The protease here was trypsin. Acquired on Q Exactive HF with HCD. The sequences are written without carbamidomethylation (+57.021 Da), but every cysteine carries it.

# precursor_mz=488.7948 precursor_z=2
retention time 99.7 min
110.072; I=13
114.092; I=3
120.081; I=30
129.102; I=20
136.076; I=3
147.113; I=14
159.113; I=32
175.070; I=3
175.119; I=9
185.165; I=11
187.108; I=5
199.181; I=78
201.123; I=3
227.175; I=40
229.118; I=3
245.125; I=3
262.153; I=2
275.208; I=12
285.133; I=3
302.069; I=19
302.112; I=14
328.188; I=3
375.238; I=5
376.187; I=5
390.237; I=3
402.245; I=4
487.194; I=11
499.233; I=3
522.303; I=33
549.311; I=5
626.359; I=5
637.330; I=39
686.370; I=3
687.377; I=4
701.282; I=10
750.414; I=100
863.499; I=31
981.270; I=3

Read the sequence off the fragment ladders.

The precursor ion at m/z 488.7948 carries charge 2+, so its neutral mass is 975.575 Da.

Here is the y series, read from the C-terminus and starting from water plus a proton (19.018):
y1 175.119: +156.101 = R
y2 262.153: +87.034 = S
y3 375.238: +113.085 = L/I
y4 522.303: +147.065 = F
y5 637.330: +115.027 = D
y6 750.414: +113.084 = L/I
y7 863.499: +113.085 = L/I
What remains between the final y ion and the whole peptide (MH+)? 113.08 = L/I

ILLDFLSR, calculated mass 975.575 Da, is the peptide that was matched. These steps cannot tell L from I.

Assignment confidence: 99%
Annotated peaks: 175.119 is y1 +R | 262.153 is y2 +S | 375.238 is y3 +L | 522.303 is y4 +F | 637.330 is y5 +D | 750.414 is y6 +L | 863.499 is y7 +L | 227.175 is b2 +IL | 245.125 is y2-NH3 | 199.181 is a2 | 201.123 is internal-LS | 229.118 is internal-LD | 376.187 is internal-LDF | 120.081 is imm. F